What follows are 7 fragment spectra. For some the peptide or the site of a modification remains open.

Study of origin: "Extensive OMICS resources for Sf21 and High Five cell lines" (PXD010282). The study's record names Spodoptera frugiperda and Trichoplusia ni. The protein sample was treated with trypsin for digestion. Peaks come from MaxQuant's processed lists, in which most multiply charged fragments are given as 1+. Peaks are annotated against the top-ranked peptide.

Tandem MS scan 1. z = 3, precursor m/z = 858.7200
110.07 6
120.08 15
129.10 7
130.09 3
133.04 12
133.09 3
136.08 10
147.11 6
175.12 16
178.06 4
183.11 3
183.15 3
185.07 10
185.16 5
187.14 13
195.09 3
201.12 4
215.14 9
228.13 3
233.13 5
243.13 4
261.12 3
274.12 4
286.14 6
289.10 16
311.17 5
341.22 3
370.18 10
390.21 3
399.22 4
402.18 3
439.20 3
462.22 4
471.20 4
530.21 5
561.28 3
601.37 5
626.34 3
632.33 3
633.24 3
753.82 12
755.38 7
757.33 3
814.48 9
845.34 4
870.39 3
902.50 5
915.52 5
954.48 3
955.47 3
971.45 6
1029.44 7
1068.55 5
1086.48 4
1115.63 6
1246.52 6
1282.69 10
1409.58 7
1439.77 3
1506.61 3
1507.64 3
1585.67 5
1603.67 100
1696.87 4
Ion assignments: 175.12 -> y1 +R; 390.21 -> y3 +QS; 626.34 -> y5 +HV; 755.38 -> y6 +E; 1086.48 -> y9 +DTD; 1246.52 -> y10 +C(cam); 1409.58 -> y11 +Y; 1506.61 -> y12 +P; 753.82 -> y12 2+; 370.18 -> b3 +C(pyrocam)IL; 530.21 -> b4 +C(cam); 757.33 -> b6 +QV; 971.45 -> b8 +TL; 1603.67 -> b13; 1585.67 -> b13-H2O; 183.11 -> VT-H2O internal; 187.14 -> TL-CO internal; 201.12 -> VT internal; 215.14 -> TL internal; 228.13 -> QV internal; 233.13 -> PY-CO internal; 261.12 -> PY internal; 274.12 -> LC(cam) internal; 289.10 -> C(cam)Q internal; 402.18 -> LC(cam)Q internal; 633.24 -> PPYC(cam)D internal; 110.07 -> imm H; 133.04 -> imm C(cam); 136.08 -> imm Y
Potential peptides:
#1 C(pyrocam)ILC(cam)QVTLPPYC(cam)DTDEHVQSR	0.70

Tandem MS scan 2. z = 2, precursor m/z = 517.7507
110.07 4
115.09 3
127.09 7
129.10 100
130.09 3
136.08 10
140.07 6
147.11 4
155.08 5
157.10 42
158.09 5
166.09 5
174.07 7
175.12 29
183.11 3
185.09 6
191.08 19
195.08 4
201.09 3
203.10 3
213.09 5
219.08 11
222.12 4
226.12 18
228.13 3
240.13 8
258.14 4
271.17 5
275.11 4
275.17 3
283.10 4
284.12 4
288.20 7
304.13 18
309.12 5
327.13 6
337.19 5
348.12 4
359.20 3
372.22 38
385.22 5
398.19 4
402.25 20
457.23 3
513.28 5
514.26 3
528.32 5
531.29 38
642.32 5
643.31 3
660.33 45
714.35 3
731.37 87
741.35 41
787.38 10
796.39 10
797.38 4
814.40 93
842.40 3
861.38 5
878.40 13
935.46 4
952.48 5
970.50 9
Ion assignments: 175.12 -> y1 +R; 288.20 -> y2 +L; 402.25 -> y3 +N; 531.29 -> y4 +E; 660.33 -> y5 +E; 731.37 -> y6 +A; 878.40 -> y7 +M(ox); 157.10 -> b2 +GV; 304.13 -> b3 +M(ox); 158.09 -> y1-NH3; 271.17 -> y2-NH3; 385.22 -> y3-NH3; 513.28 -> y4-H2O; 514.26 -> y4-NH3; 642.32 -> y5-H2O; 714.35 -> y6-NH3; 814.40 -> y7-CH4SO; 861.38 -> y7-NH3; 240.13 -> b3-CH4SO; 129.10 -> a2; 191.08 -> M(ox)A-CO internal; 201.09 -> AE internal; 219.08 -> M(ox)A internal; 228.13 -> NL internal; 348.12 -> M(ox)AE internal
Potential peptides:
#1 GVM(ox)AEENLR	0.99
Bond coverage: 7 of 8 | Termini: one end was not made by the enzyme | Residues whose order the peaks leave open: G1-V2

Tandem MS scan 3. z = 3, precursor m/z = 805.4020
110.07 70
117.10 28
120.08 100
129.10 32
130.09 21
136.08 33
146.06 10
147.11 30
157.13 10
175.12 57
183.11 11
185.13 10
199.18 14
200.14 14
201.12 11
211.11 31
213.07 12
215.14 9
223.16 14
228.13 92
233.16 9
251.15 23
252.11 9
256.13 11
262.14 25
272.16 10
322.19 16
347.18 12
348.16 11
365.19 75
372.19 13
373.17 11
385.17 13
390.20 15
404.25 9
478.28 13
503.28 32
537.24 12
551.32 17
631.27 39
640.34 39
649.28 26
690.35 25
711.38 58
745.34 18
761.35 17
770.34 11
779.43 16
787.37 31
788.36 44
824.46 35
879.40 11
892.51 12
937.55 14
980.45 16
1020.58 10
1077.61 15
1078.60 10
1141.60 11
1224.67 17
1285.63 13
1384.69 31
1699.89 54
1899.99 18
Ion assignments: 147.11 -> y1 +K; 262.14 -> y2 +D; 390.20 -> y3 +Q; 503.28 -> y4 +L; 640.34 -> y5 +H; 711.38 -> y6 +A; 824.46 -> y7 +I; 937.55 -> y8 +L; 1141.60 -> y10 +GM(ox); 228.13 -> b2 +IN; 365.19 -> b3 +H; 478.28 -> b4 +L; 129.10 -> y1-H2O; 130.09 -> y1-NH3; 372.19 -> y3-H2O; 373.17 -> y3-NH3; 1020.58 -> y9-CH4SO; 1077.61 -> y10-CH4SO; 1224.67 -> y11-CH4SO; 211.11 -> b2-NH3; 347.18 -> b3-H2O; 200.14 -> a2; 157.13 -> IA-CO internal; 185.13 -> IA internal; 223.16 -> HL-CO internal; 251.15 -> HL internal; 252.11 -> NH internal; 322.19 -> IAH internal; 110.07 -> imm H; 120.08 -> imm F
Potential peptides:
#1 INHLGDW(kyn)GTQFGM(ox)LIAHLQDK	0.80

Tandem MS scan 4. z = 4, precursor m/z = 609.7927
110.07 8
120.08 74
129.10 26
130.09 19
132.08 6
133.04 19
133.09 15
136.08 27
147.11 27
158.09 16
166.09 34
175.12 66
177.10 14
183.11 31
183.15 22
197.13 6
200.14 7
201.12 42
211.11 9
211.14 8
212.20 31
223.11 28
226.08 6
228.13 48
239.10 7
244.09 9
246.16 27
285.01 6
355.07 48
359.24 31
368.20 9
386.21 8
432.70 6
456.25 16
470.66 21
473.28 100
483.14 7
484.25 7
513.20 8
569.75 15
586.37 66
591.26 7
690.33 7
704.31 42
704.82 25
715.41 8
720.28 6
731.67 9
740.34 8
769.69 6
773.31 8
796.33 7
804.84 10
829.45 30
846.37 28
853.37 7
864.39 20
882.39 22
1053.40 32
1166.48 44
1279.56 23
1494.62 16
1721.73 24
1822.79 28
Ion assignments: 175.12 -> y1 +R; 246.16 -> y2 +A; 359.24 -> y3 +L; 473.28 -> y4 +N; 586.37 -> y5 +L; 715.41 -> y6 +E; 829.45 -> y7 +N; 228.13 -> b2 +IN; 773.31 -> b7; 1053.40 -> b9 +E(ca)L; 1166.48 -> b10 +I; 1279.56 -> b11 +I; 1721.73 -> b15; 158.09 -> y1-NH3; 456.25 -> y4-NH3; 211.11 -> b2-NH3; 200.14 -> a2; 133.04 -> imm C(cam)
Potential peptides:
#1 INC(cam)GQAEELIIQAENELNLAR, carrying a calcium ion in place of two protons (+37.947 Da) at an undetermined site	0.90

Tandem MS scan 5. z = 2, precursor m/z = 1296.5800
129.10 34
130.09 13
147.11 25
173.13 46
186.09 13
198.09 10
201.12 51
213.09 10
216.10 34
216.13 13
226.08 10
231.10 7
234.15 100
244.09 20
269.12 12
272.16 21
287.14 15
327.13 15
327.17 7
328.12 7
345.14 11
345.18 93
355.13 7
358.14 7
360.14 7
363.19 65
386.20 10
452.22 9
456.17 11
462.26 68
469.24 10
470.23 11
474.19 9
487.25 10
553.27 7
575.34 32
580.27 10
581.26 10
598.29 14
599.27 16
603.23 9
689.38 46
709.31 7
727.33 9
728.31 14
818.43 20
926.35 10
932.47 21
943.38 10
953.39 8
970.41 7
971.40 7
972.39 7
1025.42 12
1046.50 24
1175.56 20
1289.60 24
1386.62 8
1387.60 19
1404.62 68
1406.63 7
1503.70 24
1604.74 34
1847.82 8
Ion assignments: 147.11 -> y1 +K; 234.15 -> y2 +S; 363.19 -> y3 +E; 462.26 -> y4 +V; 575.34 -> y5 +L; 689.38 -> y6 +N; 818.43 -> y7 +E; 932.47 -> y8 +N; 1175.56 -> y10 +EN; 1289.60 -> y11 +N; 1404.62 -> y12 +D; 1503.70 -> y13 +V; 1604.74 -> y14 +T; 1847.82 -> y16 +NE; 201.12 -> b2 +SL; 272.16 -> b3 +A; 386.20 -> b4 +N; 487.25 -> b5 +T; 129.10 -> y1-H2O; 130.09 -> y1-NH3; 216.13 -> y2-H2O; 345.18 -> y3-H2O; 1386.62 -> y12-H2O; 1387.60 -> y12-NH3; 469.24 -> b5-H2O; 470.23 -> b5-NH3; 598.29 -> b6-H2O; 599.27 -> b6-NH3; 727.33 -> b7-H2O; 728.31 -> b7-NH3; 970.41 -> b9-H2O; 971.40 -> b9-NH3; 173.13 -> a2; 186.09 -> AN internal; 198.09 -> NT-H2O internal; 213.09 -> TE-H2O internal; 216.10 -> NT internal; 226.08 -> EN-H2O internal; 231.10 -> TE internal; 244.09 -> EN internal; 269.12 -> ANT-H2O internal; 287.14 -> ANT internal; 327.13 -> NTE-H2O internal; 345.14 -> NTE internal; 358.14 -> NEN internal; 360.14 -> TEE internal; 474.19 -> NTEE internal
Potential peptides:
#1 SLANTEENETVDNENNENLVESK	0.99
Bond coverage: 18 of 22 | Termini: one end was not made by the enzyme | Residues whose order the peaks leave open: S1-L2, N8-E9, E14-N15

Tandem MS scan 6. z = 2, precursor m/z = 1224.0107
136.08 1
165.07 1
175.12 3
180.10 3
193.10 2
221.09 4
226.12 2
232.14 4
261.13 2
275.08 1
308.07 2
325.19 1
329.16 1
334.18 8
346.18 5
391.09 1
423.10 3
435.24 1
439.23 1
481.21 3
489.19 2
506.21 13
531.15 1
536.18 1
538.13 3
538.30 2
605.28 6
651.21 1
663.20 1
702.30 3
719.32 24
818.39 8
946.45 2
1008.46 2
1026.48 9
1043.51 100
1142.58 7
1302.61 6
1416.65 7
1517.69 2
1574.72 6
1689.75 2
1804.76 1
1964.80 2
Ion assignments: 175.12 -> y1 +R; 232.14 -> y2 +G; 346.18 -> y3 +N; 506.21 -> y4 +C(cam); 605.28 -> y5 +V; 719.32 -> y6 +N; 818.39 -> y7 +V; 946.45 -> y8 +Q; 1043.51 -> y9 +P; 1142.58 -> y10 +V; 1302.61 -> y11 +C(cam); 1416.65 -> y12 +N; 1517.69 -> y13 +T; 1574.72 -> y14 +G; 1689.75 -> y15 +D; 1804.76 -> y16 +D; 1964.80 -> y17 +C(cam); 221.09 -> b2 +GY; 334.18 -> b3 +L; 481.21 -> b4 +M(ox); 329.16 -> y3-NH3; 489.19 -> y4-NH3; 702.30 -> y6-NH3; 1026.48 -> y9-NH3; 193.10 -> a2; 226.12 -> PQ internal; 261.13 -> LM(ox) internal; 275.08 -> NC(cam) internal; 308.07 -> M(ox)C(cam) internal; 325.19 -> VPQ internal; 391.09 -> C(cam)DD internal; 423.10 -> M(ox)C(cam)D internal; 439.23 -> PQVN internal; 536.18 -> LM(ox)C(cam)D internal; 538.13 -> M(ox)C(cam)DD internal; 538.30 -> PQVNV internal; 136.08 -> imm Y
Potential peptides:
#1 GYLM(ox)C(cam)DDGTNC(cam)VPQVNVC(cam)NGR via the M+2 peak	0.99
Bond coverage: 19 of 20 | Residues whose order the peaks leave open: G1-Y2

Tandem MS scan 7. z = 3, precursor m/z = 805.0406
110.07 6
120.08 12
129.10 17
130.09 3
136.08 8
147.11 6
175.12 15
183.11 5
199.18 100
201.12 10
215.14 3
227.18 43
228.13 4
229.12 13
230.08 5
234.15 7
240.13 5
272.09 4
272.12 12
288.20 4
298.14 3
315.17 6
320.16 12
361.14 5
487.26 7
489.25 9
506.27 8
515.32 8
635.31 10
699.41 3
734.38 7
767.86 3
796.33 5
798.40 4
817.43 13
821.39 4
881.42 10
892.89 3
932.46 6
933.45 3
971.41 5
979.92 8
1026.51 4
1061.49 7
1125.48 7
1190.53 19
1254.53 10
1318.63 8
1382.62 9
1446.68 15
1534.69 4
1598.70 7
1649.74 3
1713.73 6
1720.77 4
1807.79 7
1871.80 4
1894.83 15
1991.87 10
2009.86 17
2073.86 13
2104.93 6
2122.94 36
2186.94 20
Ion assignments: 175.12 -> y1 +R; 288.20 -> y2 +L; 506.27 -> y3 +W(diox); 635.31 -> y4 +E; 734.38 -> y5 +V; 881.42 -> y6 +M(ox); 1125.48 -> y8 +ED; 1254.53 -> y9 +E; 1382.62 -> y10 +K; 1598.70 -> y12 +SE; 1713.73 -> y13 +D; 892.89 -> y14 2+ +A; 1871.80 -> y15 +S; 979.92 -> y16 2+ +S; 2073.86 -> y17 +D; 2186.94 -> y18 +L; 227.18 -> b2 +LI; 489.25 -> y3-NH3; 817.43 -> y6-CH4SO; 1061.49 -> y8-CH4SO; 1190.53 -> y9-CH4SO; 1318.63 -> y10-CH4SO; 1649.74 -> y13-CH4SO; 1720.77 -> y14-CH4SO; 1894.83 -> y16-CH4SO; 971.41 -> y16-NH3 2+; 2009.86 -> y17-CH4SO; 2122.94 -> y18-CH4SO; 199.18 -> a2; 201.12 -> LD-CO internal; 229.12 -> LD internal; 361.14 -> DSSA internal
Potential peptides:
#1 LILDSSADSEKEEDM(ox)VEW(diox)LR	0.90
Bond coverage: 16 of 19 | Residues whose order the peaks leave open: S9-E10, E13-D14